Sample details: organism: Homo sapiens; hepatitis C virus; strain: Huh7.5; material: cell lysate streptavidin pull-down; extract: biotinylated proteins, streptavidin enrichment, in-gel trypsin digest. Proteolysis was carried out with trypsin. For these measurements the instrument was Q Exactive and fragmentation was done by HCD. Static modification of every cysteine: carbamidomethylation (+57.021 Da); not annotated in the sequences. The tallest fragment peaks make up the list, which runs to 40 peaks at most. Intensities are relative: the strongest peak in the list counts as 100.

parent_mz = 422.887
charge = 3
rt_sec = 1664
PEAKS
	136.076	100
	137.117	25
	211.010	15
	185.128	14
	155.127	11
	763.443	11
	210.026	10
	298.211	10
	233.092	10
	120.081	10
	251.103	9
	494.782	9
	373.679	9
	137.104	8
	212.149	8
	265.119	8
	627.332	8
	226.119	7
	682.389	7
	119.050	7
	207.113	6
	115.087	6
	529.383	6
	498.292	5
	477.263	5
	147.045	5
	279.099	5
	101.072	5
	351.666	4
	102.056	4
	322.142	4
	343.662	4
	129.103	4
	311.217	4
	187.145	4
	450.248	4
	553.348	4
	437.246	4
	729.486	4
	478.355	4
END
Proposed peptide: YDPQK[Label:13C(6)15N(2)]EAELR[Label:13C(6)15N(4)]
Confidence in the match: 99%
Close rivals: none
Modified residues: a heavy SILAC label on K5 and a heavy SILAC label on R10
Molecular formula: C42[13C]12H85N9[15N]6O19
Calculated mass: 1265.6371 Da
Matched intensity: 49%
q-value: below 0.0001
Source protein: Calponin-2 (CNN2, Q99439)
Stretches of unproven order: Y1-D2, P3-Q4, A7-E8
Peak labels:
m/z 136.076: immonium Y
m/z 185.128: y(1)
m/z 763.443: y(6)
m/z 298.211: y(2)
m/z 251.103: a(2)
m/z 494.782: y(8) 2+
m/z 627.332: y(5)
m/z 226.119: int(PQ)
m/z 498.292: y(4)
m/z 279.099: b(2)
m/z 101.072: immonium Q
m/z 102.056: immonium E
m/z 437.246: y(7)-H2O 2+